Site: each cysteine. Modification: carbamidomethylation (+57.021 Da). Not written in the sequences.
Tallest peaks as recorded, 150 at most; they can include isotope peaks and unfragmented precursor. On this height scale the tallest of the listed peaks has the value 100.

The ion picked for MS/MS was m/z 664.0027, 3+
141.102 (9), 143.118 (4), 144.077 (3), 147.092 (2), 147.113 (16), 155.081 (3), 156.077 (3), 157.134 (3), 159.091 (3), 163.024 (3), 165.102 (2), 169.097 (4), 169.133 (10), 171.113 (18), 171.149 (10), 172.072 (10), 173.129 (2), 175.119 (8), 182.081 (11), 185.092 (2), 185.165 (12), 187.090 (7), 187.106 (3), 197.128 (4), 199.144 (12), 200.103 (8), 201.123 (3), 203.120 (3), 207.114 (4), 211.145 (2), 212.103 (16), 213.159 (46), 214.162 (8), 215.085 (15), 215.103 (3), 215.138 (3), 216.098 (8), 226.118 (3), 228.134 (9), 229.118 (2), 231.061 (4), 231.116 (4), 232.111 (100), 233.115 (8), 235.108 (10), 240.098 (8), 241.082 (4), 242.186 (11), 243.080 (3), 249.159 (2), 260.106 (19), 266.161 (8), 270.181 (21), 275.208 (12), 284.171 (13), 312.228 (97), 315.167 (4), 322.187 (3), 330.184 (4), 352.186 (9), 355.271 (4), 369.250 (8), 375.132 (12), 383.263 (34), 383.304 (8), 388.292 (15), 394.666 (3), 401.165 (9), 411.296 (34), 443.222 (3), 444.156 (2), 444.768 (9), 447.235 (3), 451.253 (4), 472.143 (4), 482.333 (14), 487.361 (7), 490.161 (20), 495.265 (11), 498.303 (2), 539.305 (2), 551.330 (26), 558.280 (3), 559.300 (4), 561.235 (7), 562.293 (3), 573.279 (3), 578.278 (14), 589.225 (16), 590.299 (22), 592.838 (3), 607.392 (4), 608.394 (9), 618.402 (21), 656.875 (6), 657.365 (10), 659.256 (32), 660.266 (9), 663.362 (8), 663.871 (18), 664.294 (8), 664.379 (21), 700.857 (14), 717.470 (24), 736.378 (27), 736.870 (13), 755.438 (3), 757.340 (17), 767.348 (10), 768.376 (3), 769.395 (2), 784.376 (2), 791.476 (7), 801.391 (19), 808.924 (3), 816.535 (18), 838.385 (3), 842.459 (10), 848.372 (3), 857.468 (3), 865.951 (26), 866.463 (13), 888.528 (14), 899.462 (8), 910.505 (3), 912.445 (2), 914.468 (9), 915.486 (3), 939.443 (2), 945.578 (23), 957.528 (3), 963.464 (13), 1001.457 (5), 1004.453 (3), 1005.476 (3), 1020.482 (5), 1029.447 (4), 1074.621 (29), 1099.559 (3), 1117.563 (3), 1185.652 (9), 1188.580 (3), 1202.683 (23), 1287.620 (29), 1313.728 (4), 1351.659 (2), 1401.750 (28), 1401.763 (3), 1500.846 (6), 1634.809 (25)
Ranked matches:
1. CVDDVAQQEEVVMVLKK [99%]
Formula: C84H144N22O29S2 | Theoretical neutral mass: 1988.9911 Da | Precursor error: -2.4 ppm | Source protein: Replication factor C subunit 4 (NEMVEDRAFT_v1g166761, A7S5R5)
Assignments: y1 = 147.113 | y2 = 275.208 | y3 = 388.292 | y4 = 487.361 | y5 = 618.402 | y6 = 717.470 | y7 = 816.535 | y8 = 945.578 | y9 = 1074.621 | y10 = 1202.683 | y12 = 1401.763 | y13 = 1500.846 | y15++ = 865.951 | y16++ = 915.486 | b2 = 260.106 | b3 = 375.132 | b4 = 490.161 | b5 = 589.225 | y10-NH3 = 1185.652 | y10-H2O++ = 592.838 | y11-NH3 = 1313.728 | y11-H2O++ = 656.875 | y11-NH3++ = 657.365 | b4-H2O = 472.143 | a2 = 232.111 | a5 = 561.235 | int(VVM) = 330.184 | int(DDVA) = 401.165 | a2 M+1 = 233.115

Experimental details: The biological source of the sample is Nematostella vectensis. Digestion enzyme: trypsin. Mass spectrometer used: Q Exactive. Note that fragments of known charge are reported as if singly charged.